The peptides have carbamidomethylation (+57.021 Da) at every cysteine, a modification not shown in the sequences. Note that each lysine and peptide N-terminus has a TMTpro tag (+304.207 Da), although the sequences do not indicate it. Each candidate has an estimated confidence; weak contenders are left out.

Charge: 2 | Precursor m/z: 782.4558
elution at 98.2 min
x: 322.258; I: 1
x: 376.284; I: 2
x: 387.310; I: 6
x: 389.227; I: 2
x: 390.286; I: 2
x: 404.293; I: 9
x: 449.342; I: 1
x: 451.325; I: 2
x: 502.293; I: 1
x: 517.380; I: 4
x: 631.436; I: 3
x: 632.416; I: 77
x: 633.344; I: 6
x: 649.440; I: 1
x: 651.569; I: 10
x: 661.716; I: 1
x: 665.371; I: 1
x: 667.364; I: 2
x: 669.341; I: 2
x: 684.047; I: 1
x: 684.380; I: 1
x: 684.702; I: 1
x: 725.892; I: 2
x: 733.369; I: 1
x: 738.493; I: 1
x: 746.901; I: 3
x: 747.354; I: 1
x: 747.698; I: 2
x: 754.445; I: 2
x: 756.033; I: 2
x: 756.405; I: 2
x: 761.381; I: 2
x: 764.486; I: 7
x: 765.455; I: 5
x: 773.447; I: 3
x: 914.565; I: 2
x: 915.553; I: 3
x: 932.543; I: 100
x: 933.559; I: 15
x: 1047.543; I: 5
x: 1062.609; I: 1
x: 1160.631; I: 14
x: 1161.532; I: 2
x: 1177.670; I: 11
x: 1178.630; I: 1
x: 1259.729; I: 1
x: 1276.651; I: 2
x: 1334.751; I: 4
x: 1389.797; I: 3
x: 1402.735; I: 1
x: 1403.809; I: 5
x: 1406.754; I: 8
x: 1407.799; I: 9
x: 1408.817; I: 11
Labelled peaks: a1 (376.284), b1 (404.293), y4 (502.293), b2 (517.380), b3 (632.416), precursor-H2O 2+ (773.447), b6 (915.553), y8 (932.543), y8 iso1 (933.559), y9 (1047.543), b7 (1062.609), y10 (1160.631), b8 (1177.670), b10 (1389.797)
Shortlist: {"VLDPSVFDVLR": "firm, 99%"}
Modified residues: only the fixed ones
Molecular formula: C66[13C]7H119N15[15N]2O20
Calculated mass: 1562.8993 Da
Precursor mass error: -1.4 ppm
Protein match: UTP--glucose-1-phosphate uridylyltransferase (KY5_3383c, A0A291Q9L7)
Protein positions: 217-227
Organism: Streptomyces formicae
Observed mass: 1562.897 Da
Peptide ends: one end was not made by the enzyme
Residues whose order the peaks leave open: P4-V6, V9-L10

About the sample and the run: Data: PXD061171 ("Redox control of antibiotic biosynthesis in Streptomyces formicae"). Material from Streptomyces formicae was analysed. Peptides were generated by digestion with trypsin. The spectra come from Orbitrap Eclipse, and fragmentation was by CID.